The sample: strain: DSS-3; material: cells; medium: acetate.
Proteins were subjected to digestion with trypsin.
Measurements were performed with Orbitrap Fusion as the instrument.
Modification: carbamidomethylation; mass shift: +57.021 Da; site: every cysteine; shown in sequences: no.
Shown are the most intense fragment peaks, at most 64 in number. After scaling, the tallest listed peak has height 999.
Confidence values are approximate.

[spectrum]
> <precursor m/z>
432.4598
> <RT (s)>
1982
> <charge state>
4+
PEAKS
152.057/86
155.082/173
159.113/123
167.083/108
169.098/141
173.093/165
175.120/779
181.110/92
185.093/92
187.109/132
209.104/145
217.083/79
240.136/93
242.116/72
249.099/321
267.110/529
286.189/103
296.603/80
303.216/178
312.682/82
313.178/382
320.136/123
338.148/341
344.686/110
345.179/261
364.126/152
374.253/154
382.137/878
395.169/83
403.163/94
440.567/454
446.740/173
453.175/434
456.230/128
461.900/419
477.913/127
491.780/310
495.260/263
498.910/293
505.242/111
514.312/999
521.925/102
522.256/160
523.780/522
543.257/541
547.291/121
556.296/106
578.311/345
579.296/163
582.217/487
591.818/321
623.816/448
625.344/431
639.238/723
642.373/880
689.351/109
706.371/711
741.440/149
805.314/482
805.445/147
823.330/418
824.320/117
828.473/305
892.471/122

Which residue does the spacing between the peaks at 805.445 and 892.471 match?
The spacing comes out at 87.026. That corresponds to serine (S), residue mass 87.032.

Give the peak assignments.
175.120 (y1 +R) | 303.216 (y2 +K) | 578.311 (y4 +M(+15.99)Q) | 706.371 (y5 +Q) | 805.445 (y6 +V) | 892.471 (y7 +S) | 446.740 (y7²⁺) | 523.780 (y9²⁺ +GP) | 623.816 (y11²⁺ +AE) | 461.900 (y12³⁺ +H) | 543.257 (y14³⁺ +DE) | 286.189 (y2-NH3) | 514.312 (y4-CH4SO) | 642.373 (y5-CH4SO) | 689.351 (y5-NH3) | 345.179 (y5-NH3²⁺) | 741.440 (y6-CH4SO) | 828.473 (y7-CH4SO) | 491.780 (y9-CH4SO²⁺) | 579.296 (y10-H2O²⁺) | 591.818 (y11-CH4SO²⁺) | 187.109 (a2) | 242.116 (internal-GPS) | 320.136 (internal-EHA-H2O) | 338.148 (internal-EHA) | 364.126 (internal-DEH-H2O) | 382.137 (internal-DEH) | 395.169 (internal-HAEG) | 453.175 (internal-DEHA)

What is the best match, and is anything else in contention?
VDEHAEGPSVQM(+15.99)QKR, 0.99

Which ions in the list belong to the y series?
y1, y2, y4, y5, y6, y7, y9, y11, y12 and y14.

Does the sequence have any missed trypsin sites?
1, located after K14.